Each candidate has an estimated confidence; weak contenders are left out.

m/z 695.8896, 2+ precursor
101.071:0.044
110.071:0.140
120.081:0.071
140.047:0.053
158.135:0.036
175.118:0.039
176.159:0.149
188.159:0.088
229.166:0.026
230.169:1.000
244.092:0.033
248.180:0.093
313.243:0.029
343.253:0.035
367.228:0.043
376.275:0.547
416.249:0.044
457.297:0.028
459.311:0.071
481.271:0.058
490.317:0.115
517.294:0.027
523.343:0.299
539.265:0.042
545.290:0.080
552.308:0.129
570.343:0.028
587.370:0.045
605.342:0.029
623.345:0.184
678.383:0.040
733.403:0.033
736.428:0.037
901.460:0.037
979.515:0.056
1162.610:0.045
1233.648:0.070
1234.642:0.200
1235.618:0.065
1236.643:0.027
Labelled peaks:
376.28,y(1)
490.32,y(2)
605.34,y(3)
733.40,y(4)
416.25,b(1)
545.29,b(2)
901.46,b(5)
517.29,a(2)
101.07,imm. Q
230.17,intact tag
Peptide matches: {"(tmt)-WEIQDNK(tmt)": "99%"}
Modified residues: a TMT 6/10/11-plex tag on the N-terminus and a TMT 6/10/11-plex tag on K7
Theoretical neutral mass: 1389.7658 Da
Share of listed intensity explained: 46%
Precursor neutral mass: 1389.765 Da

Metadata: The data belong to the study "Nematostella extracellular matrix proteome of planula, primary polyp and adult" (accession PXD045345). The sample derives from Nematostella vectensis. Sample conditions: material: decellularized mesoglea (extracellular matrix). Protein cleavage by trypsin. The mass spectrometer used for acquisition was Q Exactive.